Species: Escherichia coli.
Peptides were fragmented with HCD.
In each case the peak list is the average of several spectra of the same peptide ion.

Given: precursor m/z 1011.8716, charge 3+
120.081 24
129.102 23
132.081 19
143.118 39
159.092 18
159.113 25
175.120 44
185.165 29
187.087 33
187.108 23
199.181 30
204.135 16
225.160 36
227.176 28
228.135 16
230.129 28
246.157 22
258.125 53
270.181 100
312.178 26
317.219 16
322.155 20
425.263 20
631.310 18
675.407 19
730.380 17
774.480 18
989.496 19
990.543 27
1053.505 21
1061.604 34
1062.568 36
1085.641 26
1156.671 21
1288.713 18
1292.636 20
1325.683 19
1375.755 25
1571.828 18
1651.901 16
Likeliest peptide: VAVIGGGN(+0.98)TAVEEALYLSNIASEVHLIHR
Match confidence: probable, 90%
Elemental formula: C134H217N37O43
Calculated mass: 3032.5931 Da
Matched intensity: 40%
Bond coverage: 11 of 28
Fragment annotation:
  143.118 a2
  175.120 y1
  228.135 int(IGG)
  270.181 b3
  312.178 y2
  425.263 y3
  675.407 y5
  774.480 y6
  990.543 y8
  1061.604 y9
  1156.671 y10-H2O
  1288.713 y11
  1375.755 y12
  1651.901 y14